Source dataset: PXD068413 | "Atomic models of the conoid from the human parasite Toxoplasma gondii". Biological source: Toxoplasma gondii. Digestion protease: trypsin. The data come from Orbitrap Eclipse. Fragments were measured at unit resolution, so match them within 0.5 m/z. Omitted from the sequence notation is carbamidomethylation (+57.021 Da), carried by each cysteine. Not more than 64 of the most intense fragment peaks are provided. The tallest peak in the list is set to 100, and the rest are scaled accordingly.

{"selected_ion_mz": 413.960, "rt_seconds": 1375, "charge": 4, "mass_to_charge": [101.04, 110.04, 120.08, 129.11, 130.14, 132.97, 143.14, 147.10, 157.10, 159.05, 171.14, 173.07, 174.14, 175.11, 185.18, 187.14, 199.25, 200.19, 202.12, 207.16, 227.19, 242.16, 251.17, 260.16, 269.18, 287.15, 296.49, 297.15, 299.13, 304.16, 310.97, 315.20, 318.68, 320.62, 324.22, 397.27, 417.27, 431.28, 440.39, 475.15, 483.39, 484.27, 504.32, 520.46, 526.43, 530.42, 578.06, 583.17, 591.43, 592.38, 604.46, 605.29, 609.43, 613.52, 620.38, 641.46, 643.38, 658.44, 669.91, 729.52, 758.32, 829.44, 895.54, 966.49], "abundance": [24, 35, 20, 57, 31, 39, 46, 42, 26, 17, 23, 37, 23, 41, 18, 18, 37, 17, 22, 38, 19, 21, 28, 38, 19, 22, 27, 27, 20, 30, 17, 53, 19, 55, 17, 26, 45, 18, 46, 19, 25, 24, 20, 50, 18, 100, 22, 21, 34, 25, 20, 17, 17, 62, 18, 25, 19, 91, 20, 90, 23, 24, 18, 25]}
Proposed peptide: NSLIADCGGRPDHLK - 99%
Modifications: only the fixed ones
Elemental formula: C68H113N23O23S
Intensity explained: 30%
Bonds covered: 10 of 14
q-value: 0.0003
Source protein: Endonuclease/exonuclease/phosphatase family protein (TGME49_293190, A0A125YFF2)
Location: 663-677
Precursor neutral mass: 1651.811 Da
Peaks accounted for: 110.04 -> imm. H, 129.11 -> y1-H2O, 147.10 -> y1, 199.25 -> y3++, 202.12 -> b2, 242.16 -> y2-H2O, 260.16 -> y2, 287.15 -> a3, 297.15 -> b3-H2O, 315.20 -> b3, 397.27 -> y3, 440.39 -> y8++, 520.46 -> y9++, 578.06 -> y10++, 609.43 -> y5, 613.52 -> y11++, 669.91 -> y12++